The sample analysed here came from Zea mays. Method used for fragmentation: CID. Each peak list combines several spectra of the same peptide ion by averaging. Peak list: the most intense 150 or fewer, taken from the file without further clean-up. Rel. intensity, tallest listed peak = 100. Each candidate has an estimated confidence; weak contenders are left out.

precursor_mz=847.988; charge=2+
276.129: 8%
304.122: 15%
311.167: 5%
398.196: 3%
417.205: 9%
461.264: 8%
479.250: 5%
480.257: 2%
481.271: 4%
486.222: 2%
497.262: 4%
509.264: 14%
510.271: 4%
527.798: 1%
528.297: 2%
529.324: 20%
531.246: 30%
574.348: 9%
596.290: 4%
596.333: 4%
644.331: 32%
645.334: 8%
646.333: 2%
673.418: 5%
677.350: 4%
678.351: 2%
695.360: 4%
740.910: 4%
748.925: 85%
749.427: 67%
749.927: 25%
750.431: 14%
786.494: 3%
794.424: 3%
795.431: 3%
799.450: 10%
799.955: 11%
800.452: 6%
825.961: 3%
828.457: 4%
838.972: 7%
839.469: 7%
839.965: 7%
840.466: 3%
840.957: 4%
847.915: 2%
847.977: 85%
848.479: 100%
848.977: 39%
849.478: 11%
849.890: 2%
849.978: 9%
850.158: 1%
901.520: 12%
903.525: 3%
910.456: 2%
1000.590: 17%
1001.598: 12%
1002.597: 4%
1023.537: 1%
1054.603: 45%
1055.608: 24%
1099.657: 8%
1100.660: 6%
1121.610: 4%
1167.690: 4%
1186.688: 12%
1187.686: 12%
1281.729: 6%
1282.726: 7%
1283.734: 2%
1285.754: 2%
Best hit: PTPNVSVVDLVINTVK
ID confidence: very high, 99%
Modifications: none
Elemental formula: C76H131N19O24
Monoisotopic mass: 1693.9614 Da
Intensity explained: 71%
Bond coverage: 11 of 15
Order not shown by the fragments: P3-N4, N13-K16
Fragment assignments: {"311.167": "int. PNV", "398.196": "int. PNVS", "461.264": "y4", "481.271": "a5", "497.262": "int. PNVSV", "509.264": "b5", "510.271": "b5 iso1", "574.348": "y5", "596.290": "b6", "596.333": "int. PNVSVV", "673.418": "y6", "677.350": "b7-H2O", "678.351": "b7-H2O iso1", "695.360": "b7", "748.925": "y14++", "749.427": "y14++ iso1", "749.927": "y14++ iso2", "750.431": "y14++ iso3", "786.494": "y7", "794.424": "b8", "795.431": "b8 iso1", "799.450": "y15++", "799.955": "y15++ iso1", "800.452": "y15++ iso2", "838.972": "prec-H2O++", "839.469": "prec-H2O++ iso1", "839.965": "prec-H2O++ iso2", "840.466": "prec-H2O++ iso3", "847.977": "prec++", "848.479": "prec++ iso1", "848.977": "prec++ iso2", "849.478": "prec++ iso3", "901.520": "y8", "1000.590": "y9", "1001.598": "y9 iso1", "1002.597": "y9 iso2", "1099.657": "y10", "1100.660": "y10 iso1", "1121.610": "b11", "1186.688": "y11", "1187.686": "y11 iso1", "1285.754": "y12"}